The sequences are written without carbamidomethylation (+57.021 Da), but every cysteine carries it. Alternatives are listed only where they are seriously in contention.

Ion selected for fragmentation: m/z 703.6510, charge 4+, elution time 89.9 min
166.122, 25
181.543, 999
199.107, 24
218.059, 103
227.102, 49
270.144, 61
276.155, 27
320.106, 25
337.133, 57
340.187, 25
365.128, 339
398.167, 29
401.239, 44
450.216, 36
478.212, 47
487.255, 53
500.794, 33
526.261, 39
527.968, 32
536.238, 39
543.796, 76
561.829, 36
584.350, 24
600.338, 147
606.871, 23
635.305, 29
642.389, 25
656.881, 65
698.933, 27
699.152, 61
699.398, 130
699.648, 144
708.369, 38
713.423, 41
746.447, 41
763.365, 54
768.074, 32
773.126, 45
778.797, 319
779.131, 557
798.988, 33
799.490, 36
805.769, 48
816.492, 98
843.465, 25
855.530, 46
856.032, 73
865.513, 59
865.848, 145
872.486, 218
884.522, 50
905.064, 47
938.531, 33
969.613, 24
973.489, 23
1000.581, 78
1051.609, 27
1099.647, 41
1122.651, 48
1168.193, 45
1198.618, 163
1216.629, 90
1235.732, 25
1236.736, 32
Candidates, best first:
1. CGFLPGNEKVLSLLALVKPEVWTLK: 99%
Precursor mass error: -0.7 ppm
Share of listed intensity explained: 54%
Bond coverage: 14 of 24
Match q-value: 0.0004
Protein match: Proteasome activator complex subunit 2 (PSME2, Q9UL46)
Residues: 91-115
Species: Homo sapiens
Observed mass: 2810.575 Da
Residues the ladder does not order: G6-K9, S12-L13, P19-K25
Labelled peaks:
166.122, 25 unknown
181.543, 999 unknown
199.107, 24 unknown
218.059, 103 b2
227.102, 49 unknown
270.144, 61 unknown
276.155, 27 unknown
320.106, 25 unknown
337.133, 57 a3
340.187, 25 unknown
365.128, 339 b3
398.167, 29 internal-PGNE
401.239, 44 unknown
450.216, 36 a4
478.212, 47 b4
487.255, 53 unknown
500.794, 33 y8 2+
526.261, 39 internal-PGNEK
527.968, 32 unknown
536.238, 39 unknown
543.796, 76 unknown
561.829, 36 unknown
584.350, 24 unknown
600.338, 147 unknown
606.871, 23 y10 2+
635.305, 29 unknown
642.389, 25 y11 2+
656.881, 65 unknown
698.933, 27 y12 2+
699.152, 61 prec-H2O 4+
699.398, 130 prec-NH3 4+
699.648, 144 prec-NH3 4+ iso1
708.369, 38 b13 2+
713.423, 41 unknown
746.447, 41 y20 3+
763.365, 54 unknown
768.074, 32 unknown
773.126, 45 unknown
778.797, 319 y21 3+
779.131, 557 y21 3+ iso1
798.988, 33 y14 2+
799.490, 36 y14 2+ iso1
805.769, 48 unknown
816.492, 98 y22 3+
843.465, 25 unknown
855.530, 46 y15 2+
856.032, 73 y15 2+ iso1
865.513, 59 y23 3+
865.848, 145 y23 3+ iso1
872.486, 218 y7
884.522, 50 y24 3+
905.064, 47 y16 2+
938.531, 33 unknown
969.613, 24 unknown
973.489, 23 unknown
1000.581, 78 y8
1051.609, 27 unknown
1099.647, 41 y9
1122.651, 48 unknown
1168.193, 45 unknown
1198.618, 163 unknown
1216.629, 90 unknown
1235.732, 25 unknown
1236.736, 32 unknown

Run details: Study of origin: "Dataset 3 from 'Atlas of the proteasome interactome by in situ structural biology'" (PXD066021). Origin (species): Homo sapiens. Sample conditions: strain: HCT116; material: cells; genotype: RPN11 biotin-TEV tagged knock-in; treatment: in situ SDA UV crosslinking. The enzyme used for digestion was trypsin. Instrument for these spectra: Orbitrap Eclipse.